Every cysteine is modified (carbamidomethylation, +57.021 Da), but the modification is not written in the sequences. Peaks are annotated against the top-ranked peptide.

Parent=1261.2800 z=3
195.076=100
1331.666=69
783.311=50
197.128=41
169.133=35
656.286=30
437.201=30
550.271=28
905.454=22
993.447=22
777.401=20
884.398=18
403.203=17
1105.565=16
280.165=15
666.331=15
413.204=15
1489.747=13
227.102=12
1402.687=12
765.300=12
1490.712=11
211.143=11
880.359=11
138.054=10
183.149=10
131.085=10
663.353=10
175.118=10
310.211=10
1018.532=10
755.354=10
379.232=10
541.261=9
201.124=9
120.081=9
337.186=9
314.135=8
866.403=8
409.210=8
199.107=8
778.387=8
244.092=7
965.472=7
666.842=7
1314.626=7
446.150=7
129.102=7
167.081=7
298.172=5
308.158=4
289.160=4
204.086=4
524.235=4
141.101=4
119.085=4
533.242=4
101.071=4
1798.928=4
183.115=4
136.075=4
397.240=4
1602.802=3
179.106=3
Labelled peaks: 101.071: imm. Q; 120.081: imm. F; 175.118: y1+; 280.165: int(PLS-H2O); 289.160: y2+; 298.172: int(PLS); 310.211: int(PVL); 314.135: int(PES); 397.240: int(PVLS); 403.203: y3+; 413.204: int(PLSD); 446.150: int(SDQD); 533.242: y4-NH3+; 541.261: int(PLSDQ); 550.271: y4+; 656.286: int(PLSDQD); 663.353: y5+; 666.331: y11++; 777.401: y6+; 905.454: y7+; 1018.532: y8+; 1105.565: y9+; 1314.626: y11-NH3+; 1331.666: y11+; 1402.687: y12+; 1489.747: y13+; 1602.802: y14+; 1798.928: y16+
Putative peptide: [Acetyl]-QMLESSGDPLPLSDQDVEPVLSAPESLQNLFNNR, fairly high, 90%
PTMs: acetylation on the N-terminus; Elemental formula: C162H257N43O59S; Monoisotopic mass: 3780.8152 Da; Precursor mass error: +0.8 ppm; Explained intensity: 42%; Backbone bonds with an ion: 14 of 33; Protein match: Protein virilizer homolog (VIRMA, Q69YN4); Protein positions: 1482-1515; Species: Homo sapiens; Measured neutral mass: 3780.818 Da; Residues the ladder does not order: Q1-E18, P19-V20, P24-E25

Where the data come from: The sample was prepared from Homo sapiens. Nuclear protein extracts of untreated PBMCs, split into four fractions, digested and analysed by LC-MS/MS on a Q Exactive high-resolution mass spectrometer. Conditions of this sample: material: peripheral blood mononuclear cells; treatment: untreated control; extract: nuclear proteins; method: Q Exactive LC-MS/MS. Proteins were digested with trypsin. Note that fragmentation was by HCD.